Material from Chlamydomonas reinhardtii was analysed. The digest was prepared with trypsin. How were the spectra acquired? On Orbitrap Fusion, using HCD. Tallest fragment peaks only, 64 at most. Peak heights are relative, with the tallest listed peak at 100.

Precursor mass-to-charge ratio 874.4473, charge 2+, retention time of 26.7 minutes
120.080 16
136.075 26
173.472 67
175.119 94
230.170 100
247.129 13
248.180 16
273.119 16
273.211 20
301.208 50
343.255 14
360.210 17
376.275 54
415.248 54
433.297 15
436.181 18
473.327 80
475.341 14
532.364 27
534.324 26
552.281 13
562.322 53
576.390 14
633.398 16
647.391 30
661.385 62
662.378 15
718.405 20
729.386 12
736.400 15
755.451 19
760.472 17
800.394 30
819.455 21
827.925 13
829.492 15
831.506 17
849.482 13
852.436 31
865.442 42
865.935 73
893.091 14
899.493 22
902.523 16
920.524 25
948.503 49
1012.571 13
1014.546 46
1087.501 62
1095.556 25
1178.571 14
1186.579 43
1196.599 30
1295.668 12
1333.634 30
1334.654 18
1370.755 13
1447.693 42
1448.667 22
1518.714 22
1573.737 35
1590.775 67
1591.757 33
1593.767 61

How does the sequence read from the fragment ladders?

Neutral mass 1746.880 Da (precursor m/z 874.4473, 2+).

y ions: C-terminus first, starting mass water plus a proton (19.018):
y1 175.119: +156.101 = R
y ion 552.281: +377.162 = a gap, left open
y ion 800.394: +248.113 = possibly F + T (order not shown)
y ion 1087.501: +287.107 = possibly T + W (order not shown)
y ion 1186.579: +99.078 = V
y ion 1333.634: +147.055 = F
y ion 1447.693: +114.059 = N
The gap from the last y ion to the whole peptide (MH+) is 300.19, which corresponds to A with the terminal +229.16

b series, N-terminal residue first, counted from a proton (1.007):
b1 301.208: +300.201 = A with the terminal +229.16
b2 415.248: +114.040 = N
b3 562.322: +147.074 = F
b4 661.385: +99.063 = V
b5 718.405: +57.020 = G
b6 819.455: +101.050 = T
b7 948.503: +129.048 = E
b8 1095.556: +147.053 = F
b9 1196.599: +101.043 = T
b10 1295.668: +99.069 = V
Last b ion to MH+ minus water: 434.21 = a gap, left open

b 1295.668 plus y 175.119 differs from the neutral mass plus two protons by 278.11 = possibly D + Y, or F + M (order not shown)

Sequence with mass gaps: (tmt)-ANFVGTEFTV(278.11 Da)R.

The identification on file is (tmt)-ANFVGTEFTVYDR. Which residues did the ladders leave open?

278.11 Da is YD, whose residues add up to 278.090.
The whole peptide comes to 1746.878 Da, against 1746.880 measured.

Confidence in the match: almost certain
Interpreted peaks: y1 175.12, y4 552.28, y6 800.39, y9 1087.50, y10 1186.58, y11 1333.63, y12 1447.69, b1 301.21, b2 415.25, b3 562.32, b4 661.39, b5 718.41, b6 819.46, b7 948.50, b8 1095.56, b9 1196.60, b10 1295.67, y2-NH3 273.12, y3-NH3 436.18, a1 273.21, a3 534.32, precursor-H2O 2+ 865.44, precursor-NH3 2+ 865.94, F immonium 120.08, Y immonium 136.08, cleaved tag 230.17